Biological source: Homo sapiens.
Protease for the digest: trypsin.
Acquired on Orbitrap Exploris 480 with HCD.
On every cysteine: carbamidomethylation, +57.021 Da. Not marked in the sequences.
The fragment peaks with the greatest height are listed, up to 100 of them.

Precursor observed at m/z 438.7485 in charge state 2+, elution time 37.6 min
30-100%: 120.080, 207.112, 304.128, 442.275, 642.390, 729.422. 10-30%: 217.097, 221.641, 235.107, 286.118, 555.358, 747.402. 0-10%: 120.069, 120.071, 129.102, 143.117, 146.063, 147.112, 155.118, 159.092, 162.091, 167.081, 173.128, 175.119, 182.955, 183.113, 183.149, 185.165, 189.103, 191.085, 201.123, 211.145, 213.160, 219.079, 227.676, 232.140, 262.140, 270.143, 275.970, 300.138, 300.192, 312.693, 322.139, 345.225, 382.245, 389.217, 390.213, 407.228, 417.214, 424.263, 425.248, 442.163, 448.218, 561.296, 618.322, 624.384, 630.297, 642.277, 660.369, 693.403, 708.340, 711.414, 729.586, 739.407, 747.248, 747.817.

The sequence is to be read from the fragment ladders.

The precursor ion (m/z 438.7485, charge 2+) has a neutral mass of 875.482 Da.

y-ion ladder, read starting at the C-terminus, from H2O plus a proton (19.018):
y1 175.119: +156.101 = R
y2 232.140: +57.021 = G
y3 345.225: +113.085 = L/I
y4 442.275: +97.050 = P
y5 555.358: +113.083 = L/I
y6 642.390: +87.032 = S
y7 729.422: +87.032 = S
Final y -> MH+: 147.07 = F

Reading from the N-terminal end, the b series starts at a proton (1.007):
b2 235.107: +234.100 = tentatively A + Y, or F + S, or H + P, order unknown
b3 322.139: +87.032 = S

Sequence matched: FSSLPLGR (theoretical mass 875.487 Da). The ladders do not distinguish L from I.

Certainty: secure
Fragment ions: {"imm F": 120.080, "SL-CO internal": 173.128, "y1": 175.119, "SL-H2O internal": 183.113, "LP-CO internal": 183.149, "SL internal": 201.123, "a2": 207.112, "LP internal": 211.145, "b2-H2O": 217.097, "y4++": 221.641, "y2": 232.140, "b2": 235.107, "b3-H2O": 304.128, "y6-H2O++": 312.693, "b3": 322.139, "y3": 345.225, "b4-H2O": 417.214, "y4-H2O": 424.263, "y4-NH3": 425.248, "y4": 442.275, "y5": 555.358, "y6-H2O": 624.384, "y6": 642.390, "y7-H2O": 711.414, "y7": 729.422}